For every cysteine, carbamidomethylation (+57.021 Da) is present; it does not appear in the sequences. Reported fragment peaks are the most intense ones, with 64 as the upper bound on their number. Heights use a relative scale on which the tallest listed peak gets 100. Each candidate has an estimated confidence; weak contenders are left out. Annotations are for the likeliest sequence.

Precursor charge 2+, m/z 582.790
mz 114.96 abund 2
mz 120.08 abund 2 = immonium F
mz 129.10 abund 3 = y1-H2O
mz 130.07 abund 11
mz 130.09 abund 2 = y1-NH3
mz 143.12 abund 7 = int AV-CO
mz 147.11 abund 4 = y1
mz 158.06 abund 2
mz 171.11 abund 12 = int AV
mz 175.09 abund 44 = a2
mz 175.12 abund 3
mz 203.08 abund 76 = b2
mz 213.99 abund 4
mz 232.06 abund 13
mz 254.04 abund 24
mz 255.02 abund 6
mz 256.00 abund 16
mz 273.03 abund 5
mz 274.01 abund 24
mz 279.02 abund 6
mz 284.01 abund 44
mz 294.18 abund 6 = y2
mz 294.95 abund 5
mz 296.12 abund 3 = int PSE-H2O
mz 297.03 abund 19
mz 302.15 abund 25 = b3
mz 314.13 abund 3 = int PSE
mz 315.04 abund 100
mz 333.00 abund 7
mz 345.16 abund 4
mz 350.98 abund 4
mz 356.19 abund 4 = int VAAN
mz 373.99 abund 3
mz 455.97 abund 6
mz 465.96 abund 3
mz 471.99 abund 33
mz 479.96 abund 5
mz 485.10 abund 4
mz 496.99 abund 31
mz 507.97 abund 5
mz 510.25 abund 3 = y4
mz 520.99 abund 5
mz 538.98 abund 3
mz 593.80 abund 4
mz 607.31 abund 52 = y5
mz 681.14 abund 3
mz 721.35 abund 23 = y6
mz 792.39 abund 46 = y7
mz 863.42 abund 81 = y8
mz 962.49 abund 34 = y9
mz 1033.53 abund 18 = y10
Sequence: MAVAANPSEFK
How sure: almost certain, 99%
Mods: none; Intensity explained: 53%; Cleavages seen: 9 of 10; From protein: DEP domain-containing protein 7 (DEPDC7, Q96QD5); Position in protein: 365-375; Organism: Homo sapiens; Measured neutral mass: 1163.565 Da; Order taken from the database: S8-E9

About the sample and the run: Sample: Homo sapiens. The fragments were produced by HCD.